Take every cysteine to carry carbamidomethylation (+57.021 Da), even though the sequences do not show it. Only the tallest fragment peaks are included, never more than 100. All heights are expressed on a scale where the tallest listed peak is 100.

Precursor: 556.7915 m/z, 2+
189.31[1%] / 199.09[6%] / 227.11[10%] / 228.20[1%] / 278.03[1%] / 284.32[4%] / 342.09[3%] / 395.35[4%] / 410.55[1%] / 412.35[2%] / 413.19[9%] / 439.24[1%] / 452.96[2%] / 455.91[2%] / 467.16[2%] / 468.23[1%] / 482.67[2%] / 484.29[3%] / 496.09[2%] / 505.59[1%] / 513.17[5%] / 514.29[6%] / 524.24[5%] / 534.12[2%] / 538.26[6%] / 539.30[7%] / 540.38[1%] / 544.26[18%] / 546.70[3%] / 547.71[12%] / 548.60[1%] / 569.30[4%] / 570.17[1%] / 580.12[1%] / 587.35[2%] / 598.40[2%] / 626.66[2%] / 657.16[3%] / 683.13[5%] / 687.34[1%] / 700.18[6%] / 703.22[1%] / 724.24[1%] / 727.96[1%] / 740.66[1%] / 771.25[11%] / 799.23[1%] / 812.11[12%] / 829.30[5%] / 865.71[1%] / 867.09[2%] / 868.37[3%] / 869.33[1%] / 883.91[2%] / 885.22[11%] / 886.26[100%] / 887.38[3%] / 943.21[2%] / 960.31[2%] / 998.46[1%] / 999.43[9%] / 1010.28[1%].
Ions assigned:
y2 +MK(+6) 284.32
y3 +E 413.19
y4 +M 544.26
y5 +L 657.16
y6 +N 771.25
y7 +D 886.26
y8 +L 999.43
b2 +IL 227.11
b3 +D 342.09
b5 +NL 569.30
b6 +M 700.18
b7 +E 829.30
b8 +M 960.31
y7-H2O 868.37
b6-NH3 683.13
b7-NH3 812.11
a2 199.09
precursor-H2O++ 547.71
b5 isotope 570.17
y7 isotope 887.38
Plausible peptides:
* ILDNLMEMK(+6) - 99%
Mods: a heavy SILAC label on K9
Elemental formula: C41[13C]6H83N11O15S2
Calculated monoisotopic mass: 1111.5713 Da
Error: -2.5 ppm
Bonds covered: 8 of 8
Taxon: Mus musculus
Observed mass: 1111.568 Da

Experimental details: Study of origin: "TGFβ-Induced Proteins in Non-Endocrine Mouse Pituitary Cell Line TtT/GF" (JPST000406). Derived from Mus musculus. Sample details: strain: TtT/GF; material: cultured cells; silac mix: vehicle (light) and TGFβ (heavy); fraction: fraction 3. Proteins were cut into peptides with trypsin. Instrument: LTQ Orbitrap. Fragment masses are of low resolution, good to about 0.5 m/z.